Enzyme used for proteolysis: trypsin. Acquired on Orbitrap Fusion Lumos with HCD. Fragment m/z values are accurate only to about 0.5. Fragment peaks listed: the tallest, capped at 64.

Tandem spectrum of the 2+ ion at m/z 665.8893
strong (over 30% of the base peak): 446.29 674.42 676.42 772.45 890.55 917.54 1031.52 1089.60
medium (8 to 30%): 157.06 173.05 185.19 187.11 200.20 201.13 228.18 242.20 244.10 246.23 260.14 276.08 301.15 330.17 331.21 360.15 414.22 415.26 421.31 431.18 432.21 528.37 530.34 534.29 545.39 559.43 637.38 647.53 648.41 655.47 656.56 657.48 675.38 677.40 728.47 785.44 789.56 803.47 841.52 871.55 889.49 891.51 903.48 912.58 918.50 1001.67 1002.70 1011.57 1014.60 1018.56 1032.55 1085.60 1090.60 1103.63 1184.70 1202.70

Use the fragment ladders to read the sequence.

Precursor at m/z 665.8893 and 2+, hence neutral mass 1329.764 Da.

y series from the C-terminal end, starting value H2O + H+ (19.018):
y2 246.23: +227.21 = a mass that would fit A + R, or K/Q + V, or L/I + N
y? 676.42: +430.19 = a stretch of undetermined residues
y? 789.56: +113.14 = L/I
y? 890.55: +100.99 = T
y? 1018.56: +128.01 = K/Q
y? 1089.60: +71.04 = A
y? 1202.70: +113.10 = L/I
What is left from the last y ion to MH+: 128.07 = K/Q

Start at 1.007 (a proton) and follow the b series from the N-terminus:
b2 242.20: +241.19 = a mass that would fit K/Q + L/I
b? 655.47: +413.27 = a stretch of undetermined residues
b? 1014.60: +359.13 = a stretch of undetermined residues
b? 1085.60: +71.00 = A
b? 1184.70: +99.10 = V
End of the b ladder to MH+ - H2O: 128.06 = K/Q

Partial sequence: (K/Q)LA(K/Q)TL[gap 359.13]AV(K/Q). Leu and Ile weigh the same, so both are written L.

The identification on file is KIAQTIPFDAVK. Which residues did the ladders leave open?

PFD accounts for the 359.13 gap (calc. 359.148).
Whole peptide: calculated 1329.766 Da, measured 1329.764.

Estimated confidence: 99%
Labelled peaks:
- y2-H2O, 228.18
- b2, 242.20
- y2, 246.23
- y4-NH3, 415.26
- y10++, 545.39
- b6-H2O, 637.38
- b6, 655.47
- y6, 676.42
- y6 isotope, 677.40
- y7-NH3, 772.45
- y7, 789.56
- a8, 871.55
- y8, 890.55
- y8 isotope, 891.51
- b9, 1014.60
- y9, 1018.56
- b10, 1085.60
- y10, 1089.60
- y10 isotope, 1090.60
- b11, 1184.70
- y11, 1202.70